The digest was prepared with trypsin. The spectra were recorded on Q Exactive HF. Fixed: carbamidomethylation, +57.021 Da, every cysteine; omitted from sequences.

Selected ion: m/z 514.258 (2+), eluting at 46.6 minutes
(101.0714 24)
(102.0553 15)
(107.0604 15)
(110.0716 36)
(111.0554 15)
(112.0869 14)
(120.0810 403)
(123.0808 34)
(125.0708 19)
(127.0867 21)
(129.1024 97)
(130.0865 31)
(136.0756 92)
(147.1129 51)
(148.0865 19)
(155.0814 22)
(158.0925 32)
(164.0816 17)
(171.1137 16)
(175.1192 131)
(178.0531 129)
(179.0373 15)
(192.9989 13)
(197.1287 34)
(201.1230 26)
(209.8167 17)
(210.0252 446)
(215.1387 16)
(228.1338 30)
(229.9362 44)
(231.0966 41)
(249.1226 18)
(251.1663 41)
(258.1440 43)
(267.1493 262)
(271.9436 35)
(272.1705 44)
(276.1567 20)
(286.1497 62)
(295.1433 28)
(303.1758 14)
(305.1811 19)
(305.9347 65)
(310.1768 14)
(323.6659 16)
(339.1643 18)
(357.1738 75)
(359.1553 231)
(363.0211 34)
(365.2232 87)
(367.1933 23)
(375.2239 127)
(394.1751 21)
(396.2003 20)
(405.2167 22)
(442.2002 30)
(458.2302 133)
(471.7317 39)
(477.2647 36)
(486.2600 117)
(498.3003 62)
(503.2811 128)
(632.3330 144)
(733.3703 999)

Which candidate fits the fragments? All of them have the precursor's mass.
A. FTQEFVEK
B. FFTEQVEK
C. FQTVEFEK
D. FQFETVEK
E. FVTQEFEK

FFTEQVEK, listed as B.

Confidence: 99%
Assignments: y1 +K (147.1129) | y2 +E (276.1567) | y3 +V (375.2239) | y4 +Q (503.2811) | y5 +E (632.3330) | y6 +T (733.3703) | y6 2+ (367.1933) | b2 +FF (295.1433) | y1-H2O (129.1024) | y1-NH3 (130.0865) | y2-H2O (258.1440) | y4-NH3 (486.2600) | a2 (267.1493) | int(QV) (228.1338) | int(TE) (231.0966) | int(FT) (249.1226) | int(TEQ) (359.1553) | imm(Q) (101.0714) | imm(E) (102.0553) | imm(F) (120.0810)